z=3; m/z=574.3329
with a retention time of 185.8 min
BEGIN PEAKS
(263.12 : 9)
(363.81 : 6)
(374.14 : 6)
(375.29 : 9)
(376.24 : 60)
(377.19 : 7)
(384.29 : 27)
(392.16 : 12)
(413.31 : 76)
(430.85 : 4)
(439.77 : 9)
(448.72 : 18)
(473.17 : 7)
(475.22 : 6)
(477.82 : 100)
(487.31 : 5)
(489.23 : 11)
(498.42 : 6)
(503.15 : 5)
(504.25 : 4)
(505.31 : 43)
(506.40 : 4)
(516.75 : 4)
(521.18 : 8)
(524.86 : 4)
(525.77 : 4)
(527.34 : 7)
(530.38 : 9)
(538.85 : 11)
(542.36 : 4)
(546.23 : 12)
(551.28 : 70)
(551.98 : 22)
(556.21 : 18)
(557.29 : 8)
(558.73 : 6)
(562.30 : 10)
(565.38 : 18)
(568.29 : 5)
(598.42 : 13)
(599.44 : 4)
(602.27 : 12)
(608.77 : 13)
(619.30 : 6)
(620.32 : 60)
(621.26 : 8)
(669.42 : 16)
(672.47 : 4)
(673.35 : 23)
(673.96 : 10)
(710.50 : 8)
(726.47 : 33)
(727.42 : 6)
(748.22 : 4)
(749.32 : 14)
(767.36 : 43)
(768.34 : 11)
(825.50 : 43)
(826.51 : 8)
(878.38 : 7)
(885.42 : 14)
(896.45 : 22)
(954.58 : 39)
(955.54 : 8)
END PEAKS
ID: (tmt)-LLAAAGVEFDEK(tmt)
How sure: 0.99
Molecular formula: C73[13C]8H131N15[15N]2O23
Explained intensity: 77%
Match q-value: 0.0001
Measured neutral mass: 1719.977 Da
Cleavage: one end was not made by the enzyme
Assigned peaks:
BEGIN PEAKS
(263.12 : 9) (?)
(363.81 : 6) (b6++)
(374.14 : 6) (?)
(375.29 : 9) (?)
(376.24 : 60) (y1+)
(377.19 : 7) (y1+ isotope)
(384.29 : 27) (y4++)
(392.16 : 12) (?)
(413.31 : 76) (b7++)
(430.85 : 4) (?)
(439.77 : 9) (?)
(448.72 : 18) (y5++)
(473.17 : 7) (?)
(475.22 : 6) (?)
(477.82 : 100) (b8++)
(487.31 : 5) (y2-H2O+)
(489.23 : 11) (y6-H2O++)
(498.42 : 6) (y6++)
(503.15 : 5) (?)
(504.25 : 4) (?)
(505.31 : 43) (y2+)
(506.40 : 4) (y2+ isotope)
(516.75 : 4) (?)
(521.18 : 8) (?)
(524.86 : 4) (?)
(525.77 : 4) (?)
(527.34 : 7) (b3+)
(530.38 : 9) (?)
(538.85 : 11) (?)
(542.36 : 4) (b9-H2O++)
(546.23 : 12) (?)
(551.28 : 70) (b9++)
(551.98 : 22) (?)
(556.21 : 18) (?)
(557.29 : 8) (?)
(558.73 : 6) (?)
(562.30 : 10) (y8++)
(565.38 : 18) (?)
(568.29 : 5) (?)
(598.42 : 13) (b4+)
(599.44 : 4) (b4+ isotope)
(602.27 : 12) (y3-H2O+)
(608.77 : 13) (b10++)
(619.30 : 6) (?)
(620.32 : 60) (y3+)
(621.26 : 8) (y3+ isotope)
(669.42 : 16) (b5+)
(672.47 : 4) (?)
(673.35 : 23) (b11++)
(673.96 : 10) (?)
(710.50 : 8) (?)
(726.47 : 33) (b6+)
(727.42 : 6) (b6+ isotope)
(748.22 : 4) (?)
(749.32 : 14) (y4-H2O+)
(767.36 : 43) (y4+)
(768.34 : 11) (y4+ isotope)
(825.50 : 43) (b7+)
(826.51 : 8) (b7+ isotope)
(878.38 : 7) (y5-H2O+)
(885.42 : 14) (?)
(896.45 : 22) (y5+)
(954.58 : 39) (b8+)
(955.54 : 8) (b8+ isotope)
END PEAKS

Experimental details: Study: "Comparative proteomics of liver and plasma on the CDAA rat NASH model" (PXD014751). The biological material was derived from Rattus norvegicus. Experimental condition: strain: Han Wistar (RjHan:WI); time: 12 weeks on diet; diet: CDAA and CSAA animals mixed in one TMT plex. Protein digestion was performed with trypsin. The measurements used Orbitrap Fusion Lumos as the mass spectrometer and CID for fragmentation. Fragment m/z values are accurate only to about 0.5.